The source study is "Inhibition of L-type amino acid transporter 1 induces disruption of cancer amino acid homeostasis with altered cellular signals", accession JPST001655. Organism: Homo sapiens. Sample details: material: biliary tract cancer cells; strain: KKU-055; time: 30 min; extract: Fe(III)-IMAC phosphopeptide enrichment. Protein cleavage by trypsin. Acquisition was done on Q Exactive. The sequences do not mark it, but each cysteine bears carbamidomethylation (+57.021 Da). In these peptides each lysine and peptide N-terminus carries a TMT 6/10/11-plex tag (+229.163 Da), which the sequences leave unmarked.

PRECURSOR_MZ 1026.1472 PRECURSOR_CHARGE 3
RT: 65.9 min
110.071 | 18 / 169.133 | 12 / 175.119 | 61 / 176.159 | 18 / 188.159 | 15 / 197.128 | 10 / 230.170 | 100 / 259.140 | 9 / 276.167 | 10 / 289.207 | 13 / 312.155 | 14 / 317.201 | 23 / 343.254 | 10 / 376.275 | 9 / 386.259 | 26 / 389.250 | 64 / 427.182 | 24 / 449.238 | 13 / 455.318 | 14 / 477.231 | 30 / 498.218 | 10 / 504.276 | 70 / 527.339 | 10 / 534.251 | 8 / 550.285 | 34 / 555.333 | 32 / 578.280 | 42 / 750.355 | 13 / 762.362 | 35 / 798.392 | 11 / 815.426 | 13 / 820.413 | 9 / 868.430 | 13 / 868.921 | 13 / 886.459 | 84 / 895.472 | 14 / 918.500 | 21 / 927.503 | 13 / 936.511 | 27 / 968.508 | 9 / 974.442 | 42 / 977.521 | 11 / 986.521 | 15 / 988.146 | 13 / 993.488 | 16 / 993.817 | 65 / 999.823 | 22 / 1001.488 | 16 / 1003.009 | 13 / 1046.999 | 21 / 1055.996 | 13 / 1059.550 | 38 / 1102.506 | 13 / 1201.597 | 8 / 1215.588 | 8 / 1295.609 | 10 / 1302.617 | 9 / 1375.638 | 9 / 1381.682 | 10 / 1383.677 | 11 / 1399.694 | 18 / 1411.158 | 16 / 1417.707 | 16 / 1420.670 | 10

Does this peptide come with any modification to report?
Yes, it has phosphorylation on S14.

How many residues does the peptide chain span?
The peptide is 25 residues long.

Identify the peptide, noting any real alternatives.
1) SCTPSPDQISHRAS(ph)LEDAPVDDLTR (confidence 0.99)

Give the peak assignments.
intact tag at 230.170; y8 at 886.459; y4 at 504.276; y3 at 389.250; y1 at 175.119; b3 at 578.280; b7 at 974.442; b5 at 762.362; a3 at 550.285; b2 at 477.231; PVDD internal at 427.182; b1 at 317.201; b17-98^2 at 1046.999; Imm-H at 110.071; parent-98^3 at 993.488; y9 at 1001.488; PVD internal at 312.155; a2 at 449.238; y18-98^2 at 1003.009; b8 at 1102.506; y7 at 815.426; a1 at 289.207; PV-28 internal at 169.133; b12^2 at 798.392; y13-98 at 1383.677; y2 at 276.167; PV internal at 197.128; b22-98^2 at 1295.609; y2-17 at 259.140; b10 at 1302.617; b9 at 1215.588

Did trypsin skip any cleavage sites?
Yes, 1; the enzyme did not cut after R12.

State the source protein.
Zinc finger CCCH-type antiviral protein 1 (ZC3HAV1, Q7Z2W4), residues 271 to 295.